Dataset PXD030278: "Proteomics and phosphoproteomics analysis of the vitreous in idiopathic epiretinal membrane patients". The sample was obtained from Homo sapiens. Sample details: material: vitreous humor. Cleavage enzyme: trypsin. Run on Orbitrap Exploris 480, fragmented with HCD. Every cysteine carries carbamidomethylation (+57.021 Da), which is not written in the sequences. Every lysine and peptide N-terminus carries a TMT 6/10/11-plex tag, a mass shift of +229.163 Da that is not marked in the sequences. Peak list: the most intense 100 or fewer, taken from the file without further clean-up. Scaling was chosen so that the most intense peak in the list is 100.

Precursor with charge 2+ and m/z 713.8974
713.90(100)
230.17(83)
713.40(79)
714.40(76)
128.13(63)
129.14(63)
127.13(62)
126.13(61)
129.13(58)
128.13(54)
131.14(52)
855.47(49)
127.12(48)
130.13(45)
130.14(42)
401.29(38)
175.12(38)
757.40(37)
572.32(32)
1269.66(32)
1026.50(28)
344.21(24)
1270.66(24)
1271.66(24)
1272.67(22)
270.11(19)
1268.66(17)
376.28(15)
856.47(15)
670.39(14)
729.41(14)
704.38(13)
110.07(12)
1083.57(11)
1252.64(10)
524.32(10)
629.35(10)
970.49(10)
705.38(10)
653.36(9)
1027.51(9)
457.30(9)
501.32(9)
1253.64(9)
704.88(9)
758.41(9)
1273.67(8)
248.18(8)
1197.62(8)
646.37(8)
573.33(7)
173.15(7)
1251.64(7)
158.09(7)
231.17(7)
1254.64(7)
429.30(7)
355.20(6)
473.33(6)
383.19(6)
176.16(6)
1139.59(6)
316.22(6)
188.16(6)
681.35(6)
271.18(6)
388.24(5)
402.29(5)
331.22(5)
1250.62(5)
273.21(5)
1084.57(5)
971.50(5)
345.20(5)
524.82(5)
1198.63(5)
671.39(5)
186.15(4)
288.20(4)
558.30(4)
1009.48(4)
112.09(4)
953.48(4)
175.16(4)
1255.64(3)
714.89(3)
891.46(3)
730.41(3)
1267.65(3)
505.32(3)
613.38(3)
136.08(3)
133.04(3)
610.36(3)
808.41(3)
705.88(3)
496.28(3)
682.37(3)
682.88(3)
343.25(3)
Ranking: {"NIDGQPGDILR": 0.99}
Modified residues: only the fixed ones; Monoisotopic mass: 1425.7779 Da; Bond coverage: 8 of 10; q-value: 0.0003; From protein: Inter-alpha-trypsin inhibitor heavy chain H5 (ITIH5, Q86UX2); Species: Homo sapiens; Termini: one end was not made by the enzyme; Residues whose order the peaks leave open: P6-D8
What each peak is:
y1: 175.12
y2: 288.20
y3: 401.29
y6: 670.39
y8: 855.47
y9: 970.49
y10: 1083.57
b1: 344.21
b2: 457.30
b3: 572.32
b4: 629.35
b5: 757.40
b8: 1026.50
b9: 1139.59
y1-NH3: 158.09
y2-NH3: 271.18
y6-NH3: 653.36
y9-NH3: 953.48
b8-NH3: 1009.48
a1: 316.22
a2: 429.30
a5: 729.41
parent++: 713.90
PGD internal: 270.11
PGDI internal: 383.19
PGDIL internal: 496.28
R-NH3 immonium: 112.09
cleaved tag: 230.17
reporter ion: 126.13
reporter ion: 127.12
reporter ion: 127.13
reporter ion: 128.13
reporter ion: 128.13
reporter ion: 129.13
reporter ion: 129.14
reporter ion: 130.13
reporter ion: 130.14
reporter ion: 131.14
cleaved tag 13C: 231.17
y3 13C: 402.29
b3 13C: 573.33
y6 13C: 671.39
parent++ 13C: 714.40
a5 13C: 730.41
b5 13C: 758.41
y8 13C: 856.47
y9 13C: 971.50
b8 13C: 1027.51
y10 13C: 1084.57